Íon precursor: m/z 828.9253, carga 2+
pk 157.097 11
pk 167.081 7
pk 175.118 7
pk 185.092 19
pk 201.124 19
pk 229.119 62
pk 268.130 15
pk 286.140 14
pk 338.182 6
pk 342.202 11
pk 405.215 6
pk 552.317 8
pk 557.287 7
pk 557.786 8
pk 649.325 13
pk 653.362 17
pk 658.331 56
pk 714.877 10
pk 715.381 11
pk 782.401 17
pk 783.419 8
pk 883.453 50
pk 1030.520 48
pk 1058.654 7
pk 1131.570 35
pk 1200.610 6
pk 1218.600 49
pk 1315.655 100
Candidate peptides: {"LDLPSTFTETTLYR": "firm, 99%"}
Formula: C75H117N17O25
Share of listed intensity explained: 96%
Source protein: Thyroglobulin (TG, P01266)
Location: 265-278
Protein's organism: Homo sapiens
Residues whose order the peaks leave open: L1-D2, T11-L12
Labelled peaks: int PS-CO (157.10) | int PS-H2O (167.08) | y1 (175.12) | int PS (185.09) | a2 (201.12) | b2 (229.12) | int PST-H2O (268.13) | int PST (286.14) | y2 (338.18) | b3 (342.20) | y4 (552.32) | y9-H2O++ (557.29) | y9-H2O++ isotope (557.79) | y11-H2O++ (649.33) | y5 (653.36) | y11++ (658.33) | y12++ (714.88) | y12++ isotope (715.38) | y6 (782.40) | y7 (883.45) | y8 (1030.52) | y9 (1131.57) | y10 (1218.60) | y11 (1315.66)

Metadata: The sample originates from Homo sapiens. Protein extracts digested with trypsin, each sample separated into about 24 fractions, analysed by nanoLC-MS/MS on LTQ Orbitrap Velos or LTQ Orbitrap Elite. The technique used to fragment the peptides was HCD.